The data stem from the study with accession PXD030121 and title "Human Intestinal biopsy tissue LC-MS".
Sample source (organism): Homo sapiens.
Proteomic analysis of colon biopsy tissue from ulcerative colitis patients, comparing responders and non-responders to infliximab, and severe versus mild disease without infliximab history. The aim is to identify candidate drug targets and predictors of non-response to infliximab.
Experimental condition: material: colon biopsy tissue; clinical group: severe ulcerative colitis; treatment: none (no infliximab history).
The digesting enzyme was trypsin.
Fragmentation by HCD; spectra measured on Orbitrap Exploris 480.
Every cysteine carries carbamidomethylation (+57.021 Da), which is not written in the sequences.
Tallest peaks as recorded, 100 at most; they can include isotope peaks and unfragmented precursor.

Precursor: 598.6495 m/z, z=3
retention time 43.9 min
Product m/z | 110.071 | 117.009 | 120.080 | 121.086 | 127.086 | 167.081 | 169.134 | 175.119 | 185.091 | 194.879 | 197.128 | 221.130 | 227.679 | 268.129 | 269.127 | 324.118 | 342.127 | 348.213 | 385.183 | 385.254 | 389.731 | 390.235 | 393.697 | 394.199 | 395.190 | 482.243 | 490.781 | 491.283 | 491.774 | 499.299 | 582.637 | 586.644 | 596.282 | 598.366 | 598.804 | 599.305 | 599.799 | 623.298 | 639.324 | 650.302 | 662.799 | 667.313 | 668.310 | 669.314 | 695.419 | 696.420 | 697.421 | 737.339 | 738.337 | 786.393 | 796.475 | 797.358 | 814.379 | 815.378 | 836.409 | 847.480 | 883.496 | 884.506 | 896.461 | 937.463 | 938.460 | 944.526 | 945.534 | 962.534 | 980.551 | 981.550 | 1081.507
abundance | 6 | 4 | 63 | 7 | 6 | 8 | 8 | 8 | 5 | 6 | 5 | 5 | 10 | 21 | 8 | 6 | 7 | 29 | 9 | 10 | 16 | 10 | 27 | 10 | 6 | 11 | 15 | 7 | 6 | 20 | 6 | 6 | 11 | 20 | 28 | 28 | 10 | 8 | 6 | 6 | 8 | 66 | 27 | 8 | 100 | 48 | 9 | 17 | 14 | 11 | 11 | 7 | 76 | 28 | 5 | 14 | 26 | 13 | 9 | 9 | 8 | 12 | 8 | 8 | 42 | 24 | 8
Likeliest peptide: SSVHANAFPSTPVNPLR [almost certain]
Elemental formula: C79H124N24O24
Calculated monoisotopic mass: 1792.9220 Da
Matched intensity: 65%
Precursor neutral mass: 1792.927 Da
Order not shown by the fragments: S1-A5, P12-V13, P15-L16
Peak identities:
y1+ 175.119
y3+ 385.254
y4+ 499.299
y6+ 695.419
y6++ 348.213
y7+ 796.475
y8+ 883.496
y9+ 980.551
y9++ 490.781
b5+ 482.243
b6+ 596.282
b7+ 667.313
b8+ 814.379
y7-H2O++ 389.731
y9-H2O+ 962.534
b8-NH3+ 797.358
b11-H2O+ 1081.507
b13-H2O++ 639.324
a8+ 786.393
internal PS-H2O 167.081
internal PV-CO 169.134
internal PS 185.091
internal PV 197.128
H immonium 110.071
F immonium 120.080
F immonium isotope 121.086
y7-H2O++ isotope 390.235
y9++ isotope 491.283
y6+ isotope 696.420
y6+ 2nd isotope 697.421
b8+ isotope 815.378
y8+ isotope 884.506
y9+ isotope 981.550